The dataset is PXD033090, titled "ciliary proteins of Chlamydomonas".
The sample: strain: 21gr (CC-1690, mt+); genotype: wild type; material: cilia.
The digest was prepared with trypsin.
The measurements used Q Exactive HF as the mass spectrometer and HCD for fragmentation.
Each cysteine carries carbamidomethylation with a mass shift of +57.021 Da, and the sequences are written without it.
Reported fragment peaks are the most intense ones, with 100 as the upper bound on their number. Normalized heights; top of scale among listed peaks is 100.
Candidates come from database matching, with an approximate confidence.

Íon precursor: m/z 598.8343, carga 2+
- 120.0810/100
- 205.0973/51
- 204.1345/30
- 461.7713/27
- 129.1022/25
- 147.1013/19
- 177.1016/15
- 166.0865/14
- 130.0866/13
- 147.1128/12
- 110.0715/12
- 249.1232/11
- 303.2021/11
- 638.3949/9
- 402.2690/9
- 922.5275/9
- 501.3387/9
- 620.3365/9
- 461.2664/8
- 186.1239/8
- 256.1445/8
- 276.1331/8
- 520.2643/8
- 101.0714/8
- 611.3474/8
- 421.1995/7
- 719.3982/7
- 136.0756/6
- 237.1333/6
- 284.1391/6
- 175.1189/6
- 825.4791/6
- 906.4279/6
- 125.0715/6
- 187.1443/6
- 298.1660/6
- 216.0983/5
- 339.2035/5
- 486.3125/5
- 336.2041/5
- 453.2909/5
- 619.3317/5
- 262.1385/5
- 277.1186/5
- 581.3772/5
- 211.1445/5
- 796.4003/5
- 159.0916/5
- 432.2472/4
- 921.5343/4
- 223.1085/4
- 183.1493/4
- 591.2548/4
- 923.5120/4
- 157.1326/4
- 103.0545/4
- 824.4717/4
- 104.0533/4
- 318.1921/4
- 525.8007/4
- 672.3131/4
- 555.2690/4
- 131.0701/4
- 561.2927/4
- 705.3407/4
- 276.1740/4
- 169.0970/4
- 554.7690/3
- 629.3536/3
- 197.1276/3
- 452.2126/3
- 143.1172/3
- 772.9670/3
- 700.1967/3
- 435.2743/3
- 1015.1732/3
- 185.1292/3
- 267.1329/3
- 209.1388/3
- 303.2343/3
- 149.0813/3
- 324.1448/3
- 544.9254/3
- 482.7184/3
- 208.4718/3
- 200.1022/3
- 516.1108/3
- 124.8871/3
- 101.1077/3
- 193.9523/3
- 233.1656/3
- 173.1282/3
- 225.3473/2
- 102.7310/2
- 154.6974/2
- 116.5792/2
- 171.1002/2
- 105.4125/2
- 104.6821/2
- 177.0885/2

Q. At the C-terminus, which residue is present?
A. It is lysine (K).

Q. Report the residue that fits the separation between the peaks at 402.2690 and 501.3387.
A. A gap of 99.0697 fits valine (V), residue mass 99.0684.

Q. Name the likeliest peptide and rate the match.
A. FGAPWHVVVGK
Est. probability: 0.99

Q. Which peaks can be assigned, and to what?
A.
101.1077,immonium K
110.0715,immonium H
120.0810,immonium F
129.1022,y1-H2O+
130.0866,y1-NH3+
147.1128,y1+
159.0916,immonium W
169.0970,internal AP
177.1016,a2+
186.1239,y2-H2O+
204.1345,y2+
205.0973,b2+
209.1388,internal HV-CO
237.1333,internal HV
256.1445,internal PW-CO
276.1331,b3+
284.1391,internal PW
303.2021,y3+
324.1448,internal WH
336.2041,internal HVV
402.2690,y4+
421.1995,internal PWH
461.2664,y8++
501.3387,y5+
520.2643,internal PWHV
619.3317,internal PWHVV
638.3949,y6+
824.4717,y7+
921.5343,y8+

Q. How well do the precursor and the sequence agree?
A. The calculated m/z is 598.8324, so the error is +3.2 ppm.

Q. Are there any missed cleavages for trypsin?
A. Missed cleavages: none.

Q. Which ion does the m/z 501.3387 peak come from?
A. It is y5+ at m/z 501.3387: the last 5 residues (VVVGK), charge 1+.